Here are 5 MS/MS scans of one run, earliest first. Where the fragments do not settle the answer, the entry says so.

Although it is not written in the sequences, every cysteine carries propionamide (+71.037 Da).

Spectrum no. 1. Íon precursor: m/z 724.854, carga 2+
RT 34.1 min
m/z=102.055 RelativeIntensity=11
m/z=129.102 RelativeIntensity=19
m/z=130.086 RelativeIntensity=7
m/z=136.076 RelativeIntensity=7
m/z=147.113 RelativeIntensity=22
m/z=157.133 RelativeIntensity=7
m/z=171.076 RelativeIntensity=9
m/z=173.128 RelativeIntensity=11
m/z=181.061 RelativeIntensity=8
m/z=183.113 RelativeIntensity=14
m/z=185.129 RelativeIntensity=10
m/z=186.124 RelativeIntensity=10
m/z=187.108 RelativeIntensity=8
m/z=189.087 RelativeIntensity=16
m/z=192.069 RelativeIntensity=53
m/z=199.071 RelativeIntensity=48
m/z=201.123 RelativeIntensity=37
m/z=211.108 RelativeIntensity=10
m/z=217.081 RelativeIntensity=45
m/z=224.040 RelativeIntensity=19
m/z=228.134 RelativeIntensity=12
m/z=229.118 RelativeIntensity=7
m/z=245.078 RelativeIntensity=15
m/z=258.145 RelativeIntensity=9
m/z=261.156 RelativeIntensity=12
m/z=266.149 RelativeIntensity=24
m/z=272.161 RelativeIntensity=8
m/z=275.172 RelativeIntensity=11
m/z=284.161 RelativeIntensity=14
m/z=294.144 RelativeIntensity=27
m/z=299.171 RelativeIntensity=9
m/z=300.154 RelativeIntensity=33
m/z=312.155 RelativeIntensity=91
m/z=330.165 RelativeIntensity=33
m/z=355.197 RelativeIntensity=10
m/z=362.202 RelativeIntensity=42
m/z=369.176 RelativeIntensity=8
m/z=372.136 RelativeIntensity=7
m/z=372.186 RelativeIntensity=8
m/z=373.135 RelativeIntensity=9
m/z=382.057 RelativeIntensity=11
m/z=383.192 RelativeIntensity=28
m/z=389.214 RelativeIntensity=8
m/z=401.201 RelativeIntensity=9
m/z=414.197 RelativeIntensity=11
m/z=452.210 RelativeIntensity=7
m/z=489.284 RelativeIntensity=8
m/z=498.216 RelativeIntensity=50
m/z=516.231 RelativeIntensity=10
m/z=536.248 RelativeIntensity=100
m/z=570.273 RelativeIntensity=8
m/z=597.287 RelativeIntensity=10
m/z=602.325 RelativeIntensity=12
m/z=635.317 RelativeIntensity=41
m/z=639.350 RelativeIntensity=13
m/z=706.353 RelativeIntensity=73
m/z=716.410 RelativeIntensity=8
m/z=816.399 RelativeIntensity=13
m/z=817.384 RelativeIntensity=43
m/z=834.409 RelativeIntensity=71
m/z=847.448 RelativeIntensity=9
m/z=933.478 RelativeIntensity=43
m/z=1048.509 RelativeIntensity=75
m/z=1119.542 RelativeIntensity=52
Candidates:
1) ESLADVQAVCSQK, probability 99%
Peak labels:
102.055,a(1)
129.102,y(1)-H2O
130.086,y(1)-NH3
147.113,y(1)
157.133,internal LA-CO
173.128,internal SL-CO
183.113,internal SL-H2O
185.129,internal LA
189.087,a(2)
199.071,b(2)-H2O
201.123,internal SL
217.081,b(2)
228.134,internal VQ
258.145,y(2)-NH3
272.161,internal SLA
275.172,y(2)
299.171,internal VQA
300.154,internal LAD
312.155,b(3)-H2O
330.165,b(3)
362.202,y(3)
383.192,b(4)-H2O
401.201,b(4)
414.197,internal ADVQ
498.216,b(5)-H2O
516.231,b(5)
536.248,y(4)
597.287,b(6)-H2O
635.317,y(5)
706.353,y(6)
816.399,y(7)-H2O
817.384,y(7)-NH3
834.409,y(7)
933.478,y(8)
1048.509,y(9)
1119.542,y(10)

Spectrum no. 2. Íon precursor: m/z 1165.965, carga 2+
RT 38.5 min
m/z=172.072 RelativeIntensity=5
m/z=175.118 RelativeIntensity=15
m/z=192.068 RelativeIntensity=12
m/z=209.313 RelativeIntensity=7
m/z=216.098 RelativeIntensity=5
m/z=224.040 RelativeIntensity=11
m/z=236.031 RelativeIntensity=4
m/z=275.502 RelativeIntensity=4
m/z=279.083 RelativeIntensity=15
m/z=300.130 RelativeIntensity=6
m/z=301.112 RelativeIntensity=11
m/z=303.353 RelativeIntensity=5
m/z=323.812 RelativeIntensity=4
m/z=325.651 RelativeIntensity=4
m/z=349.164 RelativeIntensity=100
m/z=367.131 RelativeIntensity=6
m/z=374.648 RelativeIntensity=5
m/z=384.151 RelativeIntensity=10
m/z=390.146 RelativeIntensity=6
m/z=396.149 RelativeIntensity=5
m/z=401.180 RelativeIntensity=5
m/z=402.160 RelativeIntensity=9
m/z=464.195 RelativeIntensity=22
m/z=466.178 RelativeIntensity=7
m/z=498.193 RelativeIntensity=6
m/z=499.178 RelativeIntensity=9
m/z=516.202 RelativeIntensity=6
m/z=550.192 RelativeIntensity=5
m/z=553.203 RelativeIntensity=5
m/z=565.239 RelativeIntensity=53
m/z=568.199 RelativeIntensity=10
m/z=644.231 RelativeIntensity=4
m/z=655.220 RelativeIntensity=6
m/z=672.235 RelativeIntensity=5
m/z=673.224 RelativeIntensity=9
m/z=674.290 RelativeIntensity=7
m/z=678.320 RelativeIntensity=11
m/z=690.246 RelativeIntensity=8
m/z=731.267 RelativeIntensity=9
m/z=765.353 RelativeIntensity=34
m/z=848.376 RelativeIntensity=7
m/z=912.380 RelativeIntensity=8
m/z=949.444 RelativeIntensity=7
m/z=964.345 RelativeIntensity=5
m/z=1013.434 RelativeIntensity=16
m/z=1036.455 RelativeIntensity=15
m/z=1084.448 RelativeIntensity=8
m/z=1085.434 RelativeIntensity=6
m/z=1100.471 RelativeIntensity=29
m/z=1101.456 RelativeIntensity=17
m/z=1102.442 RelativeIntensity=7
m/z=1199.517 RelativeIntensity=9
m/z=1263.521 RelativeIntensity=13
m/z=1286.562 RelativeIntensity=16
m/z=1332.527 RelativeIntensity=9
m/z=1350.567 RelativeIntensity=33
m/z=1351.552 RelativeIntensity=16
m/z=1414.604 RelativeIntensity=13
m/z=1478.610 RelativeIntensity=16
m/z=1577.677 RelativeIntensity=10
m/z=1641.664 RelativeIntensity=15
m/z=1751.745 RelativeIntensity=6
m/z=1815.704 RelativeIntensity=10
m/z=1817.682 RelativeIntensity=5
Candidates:
1) NGQ[+0.9840]TNCYQSYSTM[+15.9949]SITDCR, probability 50%
2) N[+0.9840]GQTNCYQSYSTM[+15.9949]SITDCR, probability 45%
Positional isomers that this scan does not fully resolve.
Peak labels under the best match:
172.072,b(2)
175.118,y(1)
216.098,internal TN
301.112,b(3)
349.164,y(2)
384.151,b(4)-H2O
390.146,internal TNC
402.160,b(4)
464.195,y(3)
498.193,b(5)-H2O
499.178,b(5)-NH3
516.202,b(5)
553.203,internal TNCY
565.239,y(4)
672.235,b(6)-H2O
673.224,b(6)-NH3
678.320,y(5)
690.246,b(6)
765.353,y(6)
912.380,y(7)
964.345,b(8)-NH3
1013.434,y(8)
1100.471,y(9)
1263.521,y(10)
1286.562,y(11)-CH4SO
1350.567,y(11)
1478.610,y(12)
1577.677,y(13)-CH4SO
1641.664,y(13)
1815.704,y(14)

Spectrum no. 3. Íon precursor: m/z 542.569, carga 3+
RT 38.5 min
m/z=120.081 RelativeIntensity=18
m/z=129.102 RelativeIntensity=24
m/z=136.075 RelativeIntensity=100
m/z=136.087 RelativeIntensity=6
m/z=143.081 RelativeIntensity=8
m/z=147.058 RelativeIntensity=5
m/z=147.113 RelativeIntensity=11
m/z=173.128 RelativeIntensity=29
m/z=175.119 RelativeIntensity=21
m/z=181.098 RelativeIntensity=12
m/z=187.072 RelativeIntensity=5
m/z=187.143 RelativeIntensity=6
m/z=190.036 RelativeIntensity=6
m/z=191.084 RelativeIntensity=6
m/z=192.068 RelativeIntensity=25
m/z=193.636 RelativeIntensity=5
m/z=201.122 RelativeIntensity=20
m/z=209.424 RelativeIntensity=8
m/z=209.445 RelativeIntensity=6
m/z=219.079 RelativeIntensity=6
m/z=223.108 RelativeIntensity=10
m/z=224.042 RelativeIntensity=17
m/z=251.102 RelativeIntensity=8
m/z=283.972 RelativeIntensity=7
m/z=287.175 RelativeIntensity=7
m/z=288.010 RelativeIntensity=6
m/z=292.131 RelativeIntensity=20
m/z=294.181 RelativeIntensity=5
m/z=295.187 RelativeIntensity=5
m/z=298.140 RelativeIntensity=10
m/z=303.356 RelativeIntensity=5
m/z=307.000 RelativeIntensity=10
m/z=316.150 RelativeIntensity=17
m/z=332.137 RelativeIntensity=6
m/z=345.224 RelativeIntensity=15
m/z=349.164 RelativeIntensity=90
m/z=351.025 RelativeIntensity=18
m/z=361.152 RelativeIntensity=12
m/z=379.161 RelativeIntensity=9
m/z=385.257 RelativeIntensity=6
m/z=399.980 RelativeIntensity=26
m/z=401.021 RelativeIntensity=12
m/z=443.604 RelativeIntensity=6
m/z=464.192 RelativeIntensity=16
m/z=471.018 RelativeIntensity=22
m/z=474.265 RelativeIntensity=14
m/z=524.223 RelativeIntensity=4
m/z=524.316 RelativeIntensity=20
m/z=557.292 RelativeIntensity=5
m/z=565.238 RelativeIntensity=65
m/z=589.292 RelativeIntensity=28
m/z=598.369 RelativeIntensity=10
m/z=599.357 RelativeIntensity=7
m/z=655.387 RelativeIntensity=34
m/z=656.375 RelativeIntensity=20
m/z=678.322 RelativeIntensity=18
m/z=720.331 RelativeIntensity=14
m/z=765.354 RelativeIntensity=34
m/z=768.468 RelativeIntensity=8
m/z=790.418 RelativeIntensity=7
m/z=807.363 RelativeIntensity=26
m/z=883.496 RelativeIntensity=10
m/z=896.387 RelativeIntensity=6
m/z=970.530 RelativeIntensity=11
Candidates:
1) YQSYSTMSITDCR, probability 99%
Peak labels:
136.075,Y immonium
175.119,y(1)
292.131,b(2)
332.137,y(2)-NH3
349.164,y(2)
361.152,b(3)-H2O
379.161,b(3)
464.192,y(3)
565.238,y(4)
678.322,y(5)
765.354,y(6)
896.387,y(7)

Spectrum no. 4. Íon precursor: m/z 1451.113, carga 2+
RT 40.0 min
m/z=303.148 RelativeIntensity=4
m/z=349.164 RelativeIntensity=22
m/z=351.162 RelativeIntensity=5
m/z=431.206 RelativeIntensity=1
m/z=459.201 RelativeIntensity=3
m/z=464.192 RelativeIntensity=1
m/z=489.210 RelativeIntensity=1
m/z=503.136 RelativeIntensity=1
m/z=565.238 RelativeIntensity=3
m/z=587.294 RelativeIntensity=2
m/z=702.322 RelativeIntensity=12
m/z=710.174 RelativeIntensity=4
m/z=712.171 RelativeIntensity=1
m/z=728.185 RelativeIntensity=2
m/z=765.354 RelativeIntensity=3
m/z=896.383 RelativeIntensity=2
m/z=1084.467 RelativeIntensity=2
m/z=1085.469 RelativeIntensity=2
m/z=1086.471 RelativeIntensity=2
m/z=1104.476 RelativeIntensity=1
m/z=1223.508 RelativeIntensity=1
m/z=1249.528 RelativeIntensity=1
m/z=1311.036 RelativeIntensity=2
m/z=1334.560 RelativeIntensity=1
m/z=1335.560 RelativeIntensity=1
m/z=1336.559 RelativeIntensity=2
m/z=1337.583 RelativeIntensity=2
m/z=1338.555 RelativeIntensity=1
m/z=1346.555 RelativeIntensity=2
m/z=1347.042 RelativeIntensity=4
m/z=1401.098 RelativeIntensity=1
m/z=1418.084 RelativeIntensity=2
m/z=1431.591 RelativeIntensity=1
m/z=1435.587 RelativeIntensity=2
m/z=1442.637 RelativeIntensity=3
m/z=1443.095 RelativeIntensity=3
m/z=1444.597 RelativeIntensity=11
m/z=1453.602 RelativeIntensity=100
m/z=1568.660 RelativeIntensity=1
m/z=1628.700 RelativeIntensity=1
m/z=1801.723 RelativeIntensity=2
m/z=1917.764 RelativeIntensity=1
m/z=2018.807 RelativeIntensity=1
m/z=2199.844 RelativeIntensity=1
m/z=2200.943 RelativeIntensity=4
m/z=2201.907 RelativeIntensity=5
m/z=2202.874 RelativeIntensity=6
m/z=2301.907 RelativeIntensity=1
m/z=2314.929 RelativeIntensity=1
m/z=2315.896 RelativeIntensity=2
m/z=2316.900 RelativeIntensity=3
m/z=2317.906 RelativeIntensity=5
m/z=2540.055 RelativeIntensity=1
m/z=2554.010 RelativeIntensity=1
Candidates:
1) NVACKN[+0.9840]GQTNCYQSYSTMSITDCR, probability 90%
Peak labels:
349.164,y(2)
431.206,a(4)
459.201,b(4)
464.192,y(3)
489.210,internal ACKN[+0.9840]
565.238,y(4)
587.294,b(5)
702.322,b(6)
765.354,y(6)
1084.467,y(9)
1085.469,b(10)-NH3
1086.471,b(10)-NH3 isotope
1334.560,y(11)
1335.560,y(22)-H2O++
2314.929,y(19)

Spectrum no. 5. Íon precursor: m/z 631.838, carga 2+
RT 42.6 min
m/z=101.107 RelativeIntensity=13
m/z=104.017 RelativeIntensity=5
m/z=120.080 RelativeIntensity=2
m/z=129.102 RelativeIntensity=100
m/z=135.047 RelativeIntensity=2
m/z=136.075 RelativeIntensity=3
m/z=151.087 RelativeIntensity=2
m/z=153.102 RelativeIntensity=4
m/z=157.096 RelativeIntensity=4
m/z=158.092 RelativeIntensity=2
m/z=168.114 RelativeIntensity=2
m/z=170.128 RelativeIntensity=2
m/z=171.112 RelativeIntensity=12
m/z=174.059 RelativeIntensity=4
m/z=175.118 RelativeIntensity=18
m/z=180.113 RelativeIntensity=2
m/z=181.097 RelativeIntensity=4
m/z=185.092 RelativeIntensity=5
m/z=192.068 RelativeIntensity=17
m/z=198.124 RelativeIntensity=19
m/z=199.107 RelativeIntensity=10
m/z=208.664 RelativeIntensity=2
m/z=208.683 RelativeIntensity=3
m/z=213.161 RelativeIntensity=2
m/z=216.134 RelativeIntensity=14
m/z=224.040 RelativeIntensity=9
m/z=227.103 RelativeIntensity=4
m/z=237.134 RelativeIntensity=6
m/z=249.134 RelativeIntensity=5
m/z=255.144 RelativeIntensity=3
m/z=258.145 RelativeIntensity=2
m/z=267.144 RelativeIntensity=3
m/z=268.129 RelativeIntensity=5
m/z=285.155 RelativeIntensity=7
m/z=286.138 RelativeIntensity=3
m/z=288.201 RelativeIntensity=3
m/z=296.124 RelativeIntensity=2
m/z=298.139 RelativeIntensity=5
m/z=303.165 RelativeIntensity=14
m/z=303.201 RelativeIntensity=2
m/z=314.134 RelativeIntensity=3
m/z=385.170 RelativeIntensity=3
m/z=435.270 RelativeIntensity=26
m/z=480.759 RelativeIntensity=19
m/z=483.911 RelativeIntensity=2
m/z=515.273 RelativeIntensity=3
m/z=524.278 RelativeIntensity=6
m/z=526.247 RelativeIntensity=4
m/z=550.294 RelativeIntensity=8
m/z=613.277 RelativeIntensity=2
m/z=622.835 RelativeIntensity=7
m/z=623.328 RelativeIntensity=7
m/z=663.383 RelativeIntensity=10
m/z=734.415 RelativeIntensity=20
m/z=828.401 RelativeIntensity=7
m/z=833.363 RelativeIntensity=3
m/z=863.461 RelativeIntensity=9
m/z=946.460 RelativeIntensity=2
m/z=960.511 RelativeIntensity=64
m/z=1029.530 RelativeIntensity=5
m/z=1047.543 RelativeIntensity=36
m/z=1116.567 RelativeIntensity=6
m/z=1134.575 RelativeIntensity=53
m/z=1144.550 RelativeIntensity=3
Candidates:
1) KSSPEALDFIR, probability 99%
Peak labels:
101.107,a(1)
120.080,F immonium
157.096,internal SP-CO
158.092,y(1)-NH3
175.118,y(1)
185.092,internal SP
198.124,b(2)-H2O
199.107,b(2)-NH3
216.134,b(2)
227.103,internal PE
285.155,b(3)-H2O
286.138,b(3)-NH3
288.201,y(2)
296.124,internal SPE-H2O
298.139,internal PEA
303.165,b(3)
314.134,internal SPE
385.170,internal SPEA
435.270,y(3)
480.759,y(8)++
515.273,y(9)-H2O++
524.278,y(9)++
526.247,internal PEALD
550.294,y(4)
622.835,p-H2O++
623.328,p-NH3++
663.383,y(5)
734.415,y(6)
828.401,b(8)
863.461,y(7)
960.511,y(8)
1029.530,y(9)-H2O
1047.543,y(9)
1116.567,y(10)-H2O
1134.575,y(10)

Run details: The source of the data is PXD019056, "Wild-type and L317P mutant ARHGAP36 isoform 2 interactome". Organism of origin: Mus musculus. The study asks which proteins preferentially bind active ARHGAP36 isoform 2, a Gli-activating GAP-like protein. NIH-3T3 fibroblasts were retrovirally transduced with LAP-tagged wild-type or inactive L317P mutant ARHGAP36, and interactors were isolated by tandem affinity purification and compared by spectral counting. Conditions of this sample: strain: NIH-3T3; material: fibroblast cells; treatment: retroviral transduction of ARHGAP36-LAP; time: 24 hours after transduction; medium: DMEM with 10% calf serum; extract: LAP tandem affinity purification (anti-GFP and S-protein beads), on-bead digest. Enzyme used for proteolysis: trypsin.